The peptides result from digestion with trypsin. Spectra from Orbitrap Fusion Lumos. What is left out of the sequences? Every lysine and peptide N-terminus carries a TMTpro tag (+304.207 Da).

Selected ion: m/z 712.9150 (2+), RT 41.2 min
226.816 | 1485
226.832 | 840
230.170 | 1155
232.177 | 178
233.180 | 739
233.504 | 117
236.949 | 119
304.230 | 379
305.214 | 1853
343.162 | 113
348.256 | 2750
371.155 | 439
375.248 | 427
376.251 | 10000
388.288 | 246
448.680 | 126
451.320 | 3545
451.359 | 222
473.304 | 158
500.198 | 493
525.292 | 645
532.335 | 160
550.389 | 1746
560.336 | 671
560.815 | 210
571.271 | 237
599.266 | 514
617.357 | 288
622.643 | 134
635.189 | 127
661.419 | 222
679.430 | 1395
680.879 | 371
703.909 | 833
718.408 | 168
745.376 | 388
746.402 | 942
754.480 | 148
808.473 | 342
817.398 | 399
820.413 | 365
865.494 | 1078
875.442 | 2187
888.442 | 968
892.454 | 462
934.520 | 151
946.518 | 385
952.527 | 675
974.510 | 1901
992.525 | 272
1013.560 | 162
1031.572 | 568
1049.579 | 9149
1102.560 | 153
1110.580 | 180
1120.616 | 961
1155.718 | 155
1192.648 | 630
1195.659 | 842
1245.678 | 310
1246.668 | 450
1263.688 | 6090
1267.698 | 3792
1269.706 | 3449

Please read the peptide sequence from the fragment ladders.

For the precursor at m/z 712.9150 in charge state 2+, the neutral mass is 1423.815 Da.

y ladder, read from the C-terminal end, beginning with water plus a proton (19.018):
y1 451.320: +432.302 = K(+304.21)
y2 550.389: +99.069 = V
y3 679.430: +129.041 = E
y4 808.473: +129.043 = E
y5 865.494: +57.021 = G
y6 952.527: +87.033 = S
y7 1049.579: +97.052 = P
From the last y ion to the intact peptide (MH+): 375.24 = A with the terminal +304.21

Start at 1.007 (a proton) and follow the b series from the N-terminus:
b1 376.251: +375.244 = A with the terminal +304.21
b2 473.304: +97.053 = P
b3 560.336: +87.032 = S
b4 617.357: +57.021 = G
b5 746.402: +129.045 = E
b6 875.442: +129.040 = E
b7 974.510: +99.068 = V
Last b -> MH+ - H2O (whole peptide): 432.30 = K(+304.21)

The matching sequence is APSGEEVK, which has a calculated mass of 1423.817 Da.

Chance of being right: 99%
Assigned peaks: cleaved tag = 305.214; a1 = 348.256; int. PSGE = 371.155; b1 = 376.251; y1 = 451.320; b2 = 473.304; int. PSGEE = 500.198; y7++ = 525.292; a3 = 532.335; y2 = 550.389; b3 = 560.336; int. PSGEEV = 599.266; b4 = 617.357; y3-H2O = 661.419; y3 = 679.430; precursor-H2O++ = 703.909; a5 = 718.408; b5 = 746.402; y4 = 808.473; y5 = 865.494; b6 = 875.442; y6-H2O = 934.520; a7 = 946.518; y6 = 952.527; b7 = 974.510; y7-H2O = 1031.572; y7 = 1049.579